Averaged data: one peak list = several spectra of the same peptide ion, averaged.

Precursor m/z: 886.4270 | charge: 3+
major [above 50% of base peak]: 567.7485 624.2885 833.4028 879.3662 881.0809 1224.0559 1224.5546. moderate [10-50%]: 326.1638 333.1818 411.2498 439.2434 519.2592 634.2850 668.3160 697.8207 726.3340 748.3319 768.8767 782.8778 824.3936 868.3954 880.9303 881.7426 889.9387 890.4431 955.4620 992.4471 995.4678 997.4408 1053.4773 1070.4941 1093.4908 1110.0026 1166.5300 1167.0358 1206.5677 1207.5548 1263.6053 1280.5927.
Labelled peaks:
- 326.1638: b3
- 333.1818: y3
- 411.2498: a4
- 439.2434: b4
- 519.2592: y4
- 567.7485: b10 2+
- 624.2885: b11 2+
- 634.2850: y5
- 668.3160: b6
- 697.8207: b12 2+
- 726.3340: b13 2+
- 748.3319: y6
- 782.8778: b14 2+
- 824.3936: b15-H2O 2+
- 833.4028: b15 2+
- 868.3954: b8
- 879.3662: y7
- 880.9303: b16-H2O 2+
- 889.9387: b16 2+
- 890.4431: b16 2+ iso1
- 955.4620: b17 2+
- 992.4471: y8
- 995.4678: y17 2+
- 997.4408: b9
- 1093.4908: y9
- 1110.0026: y19 2+
- 1166.5300: y20 2+
- 1167.0358: y20 2+ iso1
- 1206.5677: y10
- 1207.5548: y10 iso1
- 1224.0559: y21 2+
- 1224.5546: y21 2+ iso1
- 1263.6053: y11
- 1280.5927: y22 2+
First choice: PIDINDAEEHIFGLTLMNDWSAR
Reliability: almost certain
Modified residues: none; Cleavages seen: 18 of 22; Stretches of unproven order: N5-D6, A7-E8, S21-R23

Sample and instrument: Sample organism: Zea mays. Fragmentation was done with CID.